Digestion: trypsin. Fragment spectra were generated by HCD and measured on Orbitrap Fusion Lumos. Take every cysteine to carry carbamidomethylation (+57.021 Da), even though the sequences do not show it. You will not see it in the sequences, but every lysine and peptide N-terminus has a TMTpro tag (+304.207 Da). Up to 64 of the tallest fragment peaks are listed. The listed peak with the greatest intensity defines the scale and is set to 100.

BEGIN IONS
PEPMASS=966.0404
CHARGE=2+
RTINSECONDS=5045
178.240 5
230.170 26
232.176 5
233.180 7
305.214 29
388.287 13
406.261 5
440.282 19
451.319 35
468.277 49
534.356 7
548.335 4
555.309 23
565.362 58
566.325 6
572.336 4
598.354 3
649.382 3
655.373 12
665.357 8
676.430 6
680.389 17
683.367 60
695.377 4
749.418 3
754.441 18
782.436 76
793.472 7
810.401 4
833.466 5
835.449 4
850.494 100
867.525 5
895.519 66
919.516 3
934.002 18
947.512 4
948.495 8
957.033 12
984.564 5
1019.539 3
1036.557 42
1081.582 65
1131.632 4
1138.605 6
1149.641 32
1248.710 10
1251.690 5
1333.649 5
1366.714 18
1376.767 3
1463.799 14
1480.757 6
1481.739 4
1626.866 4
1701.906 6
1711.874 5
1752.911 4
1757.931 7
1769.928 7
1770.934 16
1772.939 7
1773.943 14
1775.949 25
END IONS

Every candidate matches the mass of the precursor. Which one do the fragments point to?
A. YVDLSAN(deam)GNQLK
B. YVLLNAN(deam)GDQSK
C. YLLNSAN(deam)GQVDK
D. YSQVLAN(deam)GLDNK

D
In terms of matched b and y ions, the counts are 4 for A, 4 for B, 10 for C and 20 for D.

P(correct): 99%
Labelled peaks:
850.494 y(5)+
782.436 b(4)+
895.519 b(5)+
1081.582 b(7)+
683.367 b(3)+
565.362 y(2)+
468.277 b(1)+
1036.557 y(7)+
451.319 y(1)+
1149.641 y(8)+
305.214 cleaved tag
555.309 b(2)+
440.282 a(1)+
1366.714 b(10)+
754.441 a(4)+
680.389 y(3)+
1463.799 y(11)+
957.033 p-H2O++
655.373 a(3)+
1248.710 y(9)+
948.495 y(6)-NH3+
665.357 b(3)-H2O+
793.472 y(4)+
1480.757 b(11)+
566.325 y(8)-H2O++
1138.605 b(8)+
1251.690 b(9)+
867.525 a(5)+
833.466 y(5)-NH3+
947.512 y(6)-H2O+
548.335 y(2)-NH3+
1131.632 y(8)-H2O+
1019.539 y(7)-NH3+
1376.767 y(10)+